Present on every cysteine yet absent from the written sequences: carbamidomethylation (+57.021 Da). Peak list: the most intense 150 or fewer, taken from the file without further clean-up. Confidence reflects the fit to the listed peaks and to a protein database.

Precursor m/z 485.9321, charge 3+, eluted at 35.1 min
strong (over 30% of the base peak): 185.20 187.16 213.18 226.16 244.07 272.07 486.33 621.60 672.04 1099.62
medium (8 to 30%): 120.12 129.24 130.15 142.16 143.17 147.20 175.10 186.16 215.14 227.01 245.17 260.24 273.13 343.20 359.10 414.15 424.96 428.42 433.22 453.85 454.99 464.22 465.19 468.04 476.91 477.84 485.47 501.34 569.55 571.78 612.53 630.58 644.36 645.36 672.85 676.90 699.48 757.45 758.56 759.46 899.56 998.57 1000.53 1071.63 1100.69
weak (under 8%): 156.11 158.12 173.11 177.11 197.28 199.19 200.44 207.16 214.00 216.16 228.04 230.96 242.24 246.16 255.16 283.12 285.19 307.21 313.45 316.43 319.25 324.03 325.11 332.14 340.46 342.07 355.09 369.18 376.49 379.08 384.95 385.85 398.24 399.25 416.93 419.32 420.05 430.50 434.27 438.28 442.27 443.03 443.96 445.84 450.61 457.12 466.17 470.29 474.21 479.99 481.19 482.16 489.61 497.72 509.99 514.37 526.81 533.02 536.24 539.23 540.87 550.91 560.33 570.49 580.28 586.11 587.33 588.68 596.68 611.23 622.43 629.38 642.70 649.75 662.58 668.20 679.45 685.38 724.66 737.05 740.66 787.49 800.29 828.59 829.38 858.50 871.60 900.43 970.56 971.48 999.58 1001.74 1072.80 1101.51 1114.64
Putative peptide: ITVDRDEAAAAVPK
Match confidence: 99%
Modified residues: none
Theoretical neutral mass: 1454.7729 Da
Precursor mass error: +1.1 ppm
Cleavages seen: 9 of 13
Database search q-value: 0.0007
Taxon: Methylorubrum extorquens
Measured neutral mass: 1454.774 Da
Order not fixed by the main ion series: D4-R5, D6-E7
Interpreted peaks: 147.20 [y1 +K], 244.07 [y2 +P], 343.20 [y3 +V], 414.15 [y4 +A], 871.60 [y9], 571.78 [y11++ +DR], 621.60 [y12++ +V], 672.04 [y13++ +T], 215.14 [b2 +IT], 829.38 [b7], 226.16 [y2-H2O], 187.16 [a2]

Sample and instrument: Organism(s): Methylorubrum extorquens PA1. Recorded for this sample: strain: PA1; material: bacterial cells; setting: in planta (Arabidopsis thaliana phyllosphere). Digestion of the proteins employed trypsin. Acquisition: HCD on Orbitrap Fusion. Fragment m/z values are accurate only to about 0.5.